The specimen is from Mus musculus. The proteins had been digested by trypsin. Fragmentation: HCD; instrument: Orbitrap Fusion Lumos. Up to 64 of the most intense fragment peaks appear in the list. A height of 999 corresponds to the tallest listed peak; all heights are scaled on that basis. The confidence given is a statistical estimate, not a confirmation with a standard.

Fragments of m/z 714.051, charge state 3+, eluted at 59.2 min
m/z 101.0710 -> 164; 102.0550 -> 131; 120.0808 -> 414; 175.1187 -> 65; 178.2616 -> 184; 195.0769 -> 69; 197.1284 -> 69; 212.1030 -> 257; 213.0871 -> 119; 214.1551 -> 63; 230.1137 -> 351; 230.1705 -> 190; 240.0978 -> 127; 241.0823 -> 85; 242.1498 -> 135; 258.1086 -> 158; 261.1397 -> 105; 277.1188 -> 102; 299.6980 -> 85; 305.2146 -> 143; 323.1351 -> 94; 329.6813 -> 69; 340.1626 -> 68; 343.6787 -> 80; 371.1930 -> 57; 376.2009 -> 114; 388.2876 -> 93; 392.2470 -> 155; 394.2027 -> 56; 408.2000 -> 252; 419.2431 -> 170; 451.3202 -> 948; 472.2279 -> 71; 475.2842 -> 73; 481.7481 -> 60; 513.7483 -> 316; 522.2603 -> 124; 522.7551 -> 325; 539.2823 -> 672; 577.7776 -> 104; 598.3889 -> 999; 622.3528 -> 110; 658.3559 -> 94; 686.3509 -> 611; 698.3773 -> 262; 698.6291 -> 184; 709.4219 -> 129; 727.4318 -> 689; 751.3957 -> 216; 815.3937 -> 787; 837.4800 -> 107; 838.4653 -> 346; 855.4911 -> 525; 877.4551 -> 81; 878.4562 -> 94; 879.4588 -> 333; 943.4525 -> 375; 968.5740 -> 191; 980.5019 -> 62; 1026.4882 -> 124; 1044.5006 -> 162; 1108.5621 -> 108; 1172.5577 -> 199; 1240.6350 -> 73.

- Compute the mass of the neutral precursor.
  From (m/z − 1.00728) × 3 we get 2139.131 Da.

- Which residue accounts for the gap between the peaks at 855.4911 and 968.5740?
  Spacing 113.0829 -> leucine or isoleucine (L/I), residue mass 113.0841.

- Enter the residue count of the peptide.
  12 residues.

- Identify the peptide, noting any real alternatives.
  (tmtpro)-SM(ox)FEQTQIQEFK(tmtpro) - 0.99

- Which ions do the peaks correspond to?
  y1 451.3202; y2 598.3889; y2²⁺ 299.6980; y3 727.4318; y4 855.4911; y5 968.5740; b1 392.2470; b2 539.2823; b3 686.3509; b4 815.3937; b5 943.4525; b6 1044.5006; b7 1172.5577; y3-H2O 709.4219; y4-H2O 837.4800; y4-NH3 838.4653; y4-H2O²⁺ 419.2431; b2-CH4SO 475.2842; b3-CH4SO 622.3528; b4-CH4SO 751.3957; b5-CH4SO 879.4588; b6-CH4SO 980.5019; b6-H2O 1026.4882; b7-CH4SO 1108.5621; a3 658.3559; int(QT-H2O) 212.1030; int(QI-CO) 214.1551; int(QT) 230.1137; int(EQ-H2O) 240.0978; int(QI) 242.1498; int(EQ) 258.1086; int(FE) 277.1188; int(IQE) 371.1930; Imm-Q 101.0710; Imm-E 102.0550; Imm-F 120.0808; whole tag 305.2146

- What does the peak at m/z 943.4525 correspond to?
  You are looking at b5 at m/z 943.4525, which corresponds to the first 5 residues (SMFEQ), charge 1+.

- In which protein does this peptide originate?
  Myosin regulatory light chain 2, ventricular/cardiac muscle isoform (Myl2, P51667), residues 19 to 30; the same sequence is also encoded elsewhere (other genes: 1).